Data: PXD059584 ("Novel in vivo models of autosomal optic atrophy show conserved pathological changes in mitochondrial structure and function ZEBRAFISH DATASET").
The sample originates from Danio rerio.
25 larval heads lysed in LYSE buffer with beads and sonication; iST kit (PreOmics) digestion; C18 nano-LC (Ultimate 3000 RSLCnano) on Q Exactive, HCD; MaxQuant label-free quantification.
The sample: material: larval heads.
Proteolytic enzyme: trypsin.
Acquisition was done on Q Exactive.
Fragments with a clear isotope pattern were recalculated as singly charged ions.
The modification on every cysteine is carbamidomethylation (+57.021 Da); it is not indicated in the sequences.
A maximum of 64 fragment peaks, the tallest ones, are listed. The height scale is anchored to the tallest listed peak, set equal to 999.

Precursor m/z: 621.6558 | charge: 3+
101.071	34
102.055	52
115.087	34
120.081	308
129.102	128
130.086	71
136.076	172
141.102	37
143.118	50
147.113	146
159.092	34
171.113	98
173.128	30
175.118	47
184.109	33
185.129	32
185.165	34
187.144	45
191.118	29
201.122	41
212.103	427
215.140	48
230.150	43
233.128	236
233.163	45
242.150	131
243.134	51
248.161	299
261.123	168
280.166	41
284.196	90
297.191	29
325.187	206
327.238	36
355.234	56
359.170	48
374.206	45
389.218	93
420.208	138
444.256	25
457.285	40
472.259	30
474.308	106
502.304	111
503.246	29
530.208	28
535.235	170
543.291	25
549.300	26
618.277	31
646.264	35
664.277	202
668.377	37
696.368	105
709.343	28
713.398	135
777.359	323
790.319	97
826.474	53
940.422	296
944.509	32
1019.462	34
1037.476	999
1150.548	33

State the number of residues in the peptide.
Residue count: 17.

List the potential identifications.
LGLAFPNLPYLEDGDTK [almost certain]

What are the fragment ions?
mz,ion
147.113,y_1
248.161,y_2
420.208,y_4
535.235,y_5
664.277,y_6
777.359,y_7
940.422,y_8
1037.476,y_9
171.113,b_2
284.196,b_3
355.234,b_4
502.304,b_5
713.398,b_7
826.474,b_8
129.102,y_1-H2O
130.086,y_1-NH3
230.150,y_2-H2O
646.264,y_6-H2O
1019.462,y_9-H2O
696.368,b_7-NH3
143.118,a_2
327.238,a_4
474.308,a_5
184.109,int. PN-CO
185.129,int. LA
212.103,int. PN
215.140,int. LE-CO
233.128,int. PY-CO
242.150,int. GLA
243.134,int. LE
261.123,int. PY
325.187,int. PNL
359.170,int. FPN
374.206,int. LPY
389.218,int. GLAF
503.246,int. PYLE
618.277,int. PYLED
102.055,E immonium
120.081,F immonium
136.076,Y immonium

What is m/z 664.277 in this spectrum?
The annotation at m/z 664.277 is y_6, which stands for the last 6 residues (EDGDTK), charge 1+.

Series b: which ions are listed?
b2, b3, b4, b5, b7 and b8.